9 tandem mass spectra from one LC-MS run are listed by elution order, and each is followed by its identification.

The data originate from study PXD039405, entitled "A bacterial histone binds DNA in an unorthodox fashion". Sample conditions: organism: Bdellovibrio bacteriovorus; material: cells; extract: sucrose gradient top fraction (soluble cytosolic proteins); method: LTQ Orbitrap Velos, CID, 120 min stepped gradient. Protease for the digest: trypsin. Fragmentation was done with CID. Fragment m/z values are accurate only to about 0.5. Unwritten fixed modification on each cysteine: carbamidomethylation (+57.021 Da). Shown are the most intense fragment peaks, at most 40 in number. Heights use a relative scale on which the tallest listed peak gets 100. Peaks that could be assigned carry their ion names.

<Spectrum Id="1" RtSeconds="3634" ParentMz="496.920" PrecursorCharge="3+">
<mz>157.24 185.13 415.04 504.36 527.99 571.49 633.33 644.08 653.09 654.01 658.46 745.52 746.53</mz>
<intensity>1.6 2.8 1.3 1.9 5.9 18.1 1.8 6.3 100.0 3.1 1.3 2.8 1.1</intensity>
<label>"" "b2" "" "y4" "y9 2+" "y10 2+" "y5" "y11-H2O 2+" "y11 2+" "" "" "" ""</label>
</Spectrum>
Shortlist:
- ALYSGHQVEEISR [90%]
Modified residues: none | Calculated mass: 1487.7369 Da | Explained intensity: 92%

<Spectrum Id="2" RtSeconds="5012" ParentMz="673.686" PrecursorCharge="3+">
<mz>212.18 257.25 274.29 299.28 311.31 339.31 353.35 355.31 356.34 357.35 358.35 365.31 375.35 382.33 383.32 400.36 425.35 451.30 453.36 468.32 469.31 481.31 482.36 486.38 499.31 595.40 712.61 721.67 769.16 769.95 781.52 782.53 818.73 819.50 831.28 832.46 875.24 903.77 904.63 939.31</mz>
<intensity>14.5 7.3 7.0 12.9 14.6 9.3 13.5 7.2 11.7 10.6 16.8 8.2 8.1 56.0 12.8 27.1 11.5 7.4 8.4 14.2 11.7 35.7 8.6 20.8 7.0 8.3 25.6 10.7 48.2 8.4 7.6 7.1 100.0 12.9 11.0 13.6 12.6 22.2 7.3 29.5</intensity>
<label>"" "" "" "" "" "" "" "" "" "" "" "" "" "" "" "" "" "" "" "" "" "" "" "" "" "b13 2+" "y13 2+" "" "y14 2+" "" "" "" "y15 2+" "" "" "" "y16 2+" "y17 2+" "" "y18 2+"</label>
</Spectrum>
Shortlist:
- AAAGIVISASHNPFHDNGIK [90%]
Modified residues: none | Calculated mass: 2018.0334 Da | Explained intensity: 36%

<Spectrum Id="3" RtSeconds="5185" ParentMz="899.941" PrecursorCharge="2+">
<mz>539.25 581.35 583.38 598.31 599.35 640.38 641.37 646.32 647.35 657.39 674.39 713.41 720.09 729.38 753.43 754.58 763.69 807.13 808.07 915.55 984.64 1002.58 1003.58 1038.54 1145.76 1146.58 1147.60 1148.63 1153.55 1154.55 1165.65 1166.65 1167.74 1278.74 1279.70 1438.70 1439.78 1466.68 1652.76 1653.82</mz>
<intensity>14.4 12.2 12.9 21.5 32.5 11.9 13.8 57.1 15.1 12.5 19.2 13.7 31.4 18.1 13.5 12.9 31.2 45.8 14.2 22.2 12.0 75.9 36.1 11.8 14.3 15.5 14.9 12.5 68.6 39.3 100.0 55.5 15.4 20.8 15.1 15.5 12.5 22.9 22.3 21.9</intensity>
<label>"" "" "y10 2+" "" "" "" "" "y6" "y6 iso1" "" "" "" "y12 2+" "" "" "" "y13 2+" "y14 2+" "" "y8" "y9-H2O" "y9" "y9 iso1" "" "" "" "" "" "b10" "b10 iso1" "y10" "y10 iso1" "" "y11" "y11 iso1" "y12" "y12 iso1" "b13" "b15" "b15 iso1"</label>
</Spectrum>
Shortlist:
- DASSCIYSLRPSESVK [99%]
Modified residues: only the fixed ones | Calculated mass: 1797.8567 Da | Explained intensity: 71%

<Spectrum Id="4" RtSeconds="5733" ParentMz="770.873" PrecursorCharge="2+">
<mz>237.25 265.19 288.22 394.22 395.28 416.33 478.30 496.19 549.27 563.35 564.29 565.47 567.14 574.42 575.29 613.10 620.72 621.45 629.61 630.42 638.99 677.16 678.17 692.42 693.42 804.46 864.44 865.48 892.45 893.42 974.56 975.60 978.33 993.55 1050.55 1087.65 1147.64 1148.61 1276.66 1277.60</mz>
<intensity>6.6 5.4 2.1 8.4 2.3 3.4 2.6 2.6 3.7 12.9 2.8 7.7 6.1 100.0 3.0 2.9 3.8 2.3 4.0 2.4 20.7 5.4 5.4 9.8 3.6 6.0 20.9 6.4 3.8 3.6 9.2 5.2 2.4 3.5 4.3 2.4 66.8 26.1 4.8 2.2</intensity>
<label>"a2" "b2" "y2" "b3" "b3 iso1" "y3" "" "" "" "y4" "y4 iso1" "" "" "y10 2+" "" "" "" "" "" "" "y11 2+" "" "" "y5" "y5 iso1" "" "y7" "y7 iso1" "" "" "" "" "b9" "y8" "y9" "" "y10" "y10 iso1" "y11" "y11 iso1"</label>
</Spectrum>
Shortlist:
- TYEPGETAEFQLR [99%]
Modified residues: none | Calculated mass: 1539.7205 Da | Explained intensity: 79%

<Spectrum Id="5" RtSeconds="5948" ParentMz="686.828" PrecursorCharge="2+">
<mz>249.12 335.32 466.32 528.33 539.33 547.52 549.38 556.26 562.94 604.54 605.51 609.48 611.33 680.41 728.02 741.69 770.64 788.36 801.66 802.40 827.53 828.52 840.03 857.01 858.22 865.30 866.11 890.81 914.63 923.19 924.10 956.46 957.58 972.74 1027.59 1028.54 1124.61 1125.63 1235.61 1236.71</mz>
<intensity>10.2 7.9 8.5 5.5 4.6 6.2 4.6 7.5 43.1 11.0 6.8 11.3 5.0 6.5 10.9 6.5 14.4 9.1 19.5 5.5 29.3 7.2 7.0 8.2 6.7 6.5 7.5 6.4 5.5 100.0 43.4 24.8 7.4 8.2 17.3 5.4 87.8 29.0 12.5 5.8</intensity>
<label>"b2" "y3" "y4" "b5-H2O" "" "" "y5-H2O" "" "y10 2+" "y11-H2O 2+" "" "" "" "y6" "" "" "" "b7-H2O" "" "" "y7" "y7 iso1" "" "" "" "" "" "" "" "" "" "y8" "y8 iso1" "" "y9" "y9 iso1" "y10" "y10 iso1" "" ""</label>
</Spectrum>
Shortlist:
- M(+15.99)TPAEFITMTSK [99%]
Modified residues: oxidation on M1 | Calculated mass: 1371.6414 Da | Explained intensity: 50%

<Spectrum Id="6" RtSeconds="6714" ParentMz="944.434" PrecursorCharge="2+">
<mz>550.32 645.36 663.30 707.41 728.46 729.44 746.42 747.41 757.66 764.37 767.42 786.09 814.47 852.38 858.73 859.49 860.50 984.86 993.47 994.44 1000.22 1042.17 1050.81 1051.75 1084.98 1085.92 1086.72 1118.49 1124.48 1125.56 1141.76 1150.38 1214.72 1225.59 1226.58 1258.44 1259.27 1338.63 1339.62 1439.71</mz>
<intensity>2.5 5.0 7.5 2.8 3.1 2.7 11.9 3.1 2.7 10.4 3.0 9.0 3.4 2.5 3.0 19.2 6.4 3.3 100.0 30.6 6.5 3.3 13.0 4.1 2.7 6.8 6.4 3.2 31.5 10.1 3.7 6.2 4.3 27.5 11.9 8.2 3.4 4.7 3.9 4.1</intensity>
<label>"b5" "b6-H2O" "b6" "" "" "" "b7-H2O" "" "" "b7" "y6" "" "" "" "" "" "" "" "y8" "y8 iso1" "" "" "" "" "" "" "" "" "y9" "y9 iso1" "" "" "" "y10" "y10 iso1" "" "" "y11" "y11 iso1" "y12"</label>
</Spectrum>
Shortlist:
- GYDITLTMPETM(+15.99)SQER [90%]
Modified residues: oxidation on M12 | Calculated mass: 1886.8390 Da | Explained intensity: 67%

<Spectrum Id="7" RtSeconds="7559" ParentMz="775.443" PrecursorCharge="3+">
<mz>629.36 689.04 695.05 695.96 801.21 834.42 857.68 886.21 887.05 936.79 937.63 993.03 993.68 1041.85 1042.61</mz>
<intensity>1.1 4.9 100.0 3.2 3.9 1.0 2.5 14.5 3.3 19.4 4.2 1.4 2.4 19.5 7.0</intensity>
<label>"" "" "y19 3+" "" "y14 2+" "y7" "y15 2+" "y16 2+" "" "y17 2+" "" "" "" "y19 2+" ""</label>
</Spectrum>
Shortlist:
- ELPITGLFLAIGHKPNTDLFK [90%]
Modified residues: none | Calculated mass: 2323.2940 Da | Explained intensity: 85%

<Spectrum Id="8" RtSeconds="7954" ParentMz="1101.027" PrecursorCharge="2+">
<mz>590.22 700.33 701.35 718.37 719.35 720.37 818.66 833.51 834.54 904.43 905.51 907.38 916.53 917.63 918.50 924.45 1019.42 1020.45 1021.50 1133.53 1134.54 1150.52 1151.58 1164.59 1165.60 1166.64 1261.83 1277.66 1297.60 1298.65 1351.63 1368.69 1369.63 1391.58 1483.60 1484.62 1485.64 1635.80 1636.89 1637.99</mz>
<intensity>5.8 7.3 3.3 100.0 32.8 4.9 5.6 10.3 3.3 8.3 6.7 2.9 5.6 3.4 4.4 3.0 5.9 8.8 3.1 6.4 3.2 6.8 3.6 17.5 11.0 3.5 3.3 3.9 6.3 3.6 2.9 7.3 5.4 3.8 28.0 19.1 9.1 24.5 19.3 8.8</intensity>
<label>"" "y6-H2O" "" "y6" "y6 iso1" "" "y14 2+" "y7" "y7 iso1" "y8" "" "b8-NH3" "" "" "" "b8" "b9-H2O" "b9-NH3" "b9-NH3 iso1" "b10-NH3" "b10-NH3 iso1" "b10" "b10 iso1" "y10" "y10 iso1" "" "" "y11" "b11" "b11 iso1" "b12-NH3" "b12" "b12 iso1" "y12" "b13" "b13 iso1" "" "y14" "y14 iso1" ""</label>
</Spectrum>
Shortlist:
- SYEGEPFNIIFADPPFTEK [90%]
Modified residues: none | Calculated mass: 2200.0365 Da | Explained intensity: 86%

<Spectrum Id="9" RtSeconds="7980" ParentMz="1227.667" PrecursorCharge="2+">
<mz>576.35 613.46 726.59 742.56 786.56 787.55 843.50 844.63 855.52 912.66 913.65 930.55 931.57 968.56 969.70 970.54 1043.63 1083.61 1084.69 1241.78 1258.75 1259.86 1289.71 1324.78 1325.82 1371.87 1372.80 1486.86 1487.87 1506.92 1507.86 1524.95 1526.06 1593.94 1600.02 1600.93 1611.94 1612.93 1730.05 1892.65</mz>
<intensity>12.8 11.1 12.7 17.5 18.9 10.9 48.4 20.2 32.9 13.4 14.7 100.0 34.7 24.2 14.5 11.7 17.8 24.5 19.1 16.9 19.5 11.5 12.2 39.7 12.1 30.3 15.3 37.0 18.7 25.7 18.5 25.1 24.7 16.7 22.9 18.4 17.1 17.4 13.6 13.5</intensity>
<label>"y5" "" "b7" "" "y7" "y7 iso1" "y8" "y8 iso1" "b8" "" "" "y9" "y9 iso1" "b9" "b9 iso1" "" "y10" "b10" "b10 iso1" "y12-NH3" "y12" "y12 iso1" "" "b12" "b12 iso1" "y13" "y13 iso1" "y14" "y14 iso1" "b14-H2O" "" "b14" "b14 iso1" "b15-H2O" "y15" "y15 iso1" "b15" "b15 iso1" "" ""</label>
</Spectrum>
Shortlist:
- LPPAALYELDLQSISGPIDNSLK [99%]
Modified residues: none | Calculated mass: 2453.3054 Da | Explained intensity: 86%